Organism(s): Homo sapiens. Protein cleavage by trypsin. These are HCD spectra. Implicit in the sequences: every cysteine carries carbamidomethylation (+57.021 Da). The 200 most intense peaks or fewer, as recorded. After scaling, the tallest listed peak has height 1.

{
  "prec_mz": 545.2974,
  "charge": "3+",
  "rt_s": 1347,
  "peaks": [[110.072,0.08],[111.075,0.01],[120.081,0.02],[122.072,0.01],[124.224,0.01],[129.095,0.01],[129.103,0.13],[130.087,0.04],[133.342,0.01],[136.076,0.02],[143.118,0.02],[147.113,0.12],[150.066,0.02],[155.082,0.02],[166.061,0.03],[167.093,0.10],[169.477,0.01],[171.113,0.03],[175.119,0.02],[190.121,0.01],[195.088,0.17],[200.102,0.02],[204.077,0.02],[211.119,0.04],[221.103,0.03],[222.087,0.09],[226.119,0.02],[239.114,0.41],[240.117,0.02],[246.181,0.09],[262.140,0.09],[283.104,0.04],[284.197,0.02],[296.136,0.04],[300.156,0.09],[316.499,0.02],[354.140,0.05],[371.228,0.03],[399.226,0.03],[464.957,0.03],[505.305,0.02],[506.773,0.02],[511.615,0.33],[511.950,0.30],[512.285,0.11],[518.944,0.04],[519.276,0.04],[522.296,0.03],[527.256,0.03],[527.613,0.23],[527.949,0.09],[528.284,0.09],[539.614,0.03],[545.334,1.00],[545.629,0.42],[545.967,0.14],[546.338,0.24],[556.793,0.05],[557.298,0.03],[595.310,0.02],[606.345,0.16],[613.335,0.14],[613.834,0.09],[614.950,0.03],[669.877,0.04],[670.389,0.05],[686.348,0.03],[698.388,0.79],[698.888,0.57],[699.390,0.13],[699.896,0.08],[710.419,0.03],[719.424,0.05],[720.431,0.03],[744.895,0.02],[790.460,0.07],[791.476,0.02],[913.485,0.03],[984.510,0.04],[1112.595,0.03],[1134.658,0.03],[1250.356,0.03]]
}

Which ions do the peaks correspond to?
147.11  y_1 +K
262.14  y_2 +D
686.35  y_6
913.49  y_8 +AR
556.79  y_10++ +QA
613.34  y_11++ +L
669.88  y_12++ +L
698.39  y_13++ +G
511.62  y_14+++ +H
239.11  b_2 +TH
296.14  b_3 +G
129.10  y_1-H2O
130.09  y_1-NH3
221.10  b_2-H2O
211.12  a_2
143.12  int(GL-CO)
167.09  int(HG-CO)
171.11  int(GL)
195.09  int(HG)
200.10  int(QA)
226.12  int(PQ)
284.20  int(GLL)
110.07  imm H
111.08  imm H isotope
240.12  b_2 isotope
511.95  y_14+++ isotope
512.29  y_14+++ 2nd isotope
557.30  y_10++ isotope
613.83  y_11++ isotope
698.89  y_13++ isotope
699.39  y_13++ 2nd isotope
699.90  y_13++ 3rd isotope

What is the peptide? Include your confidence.
  THGLLQAARPQAQDK: 99%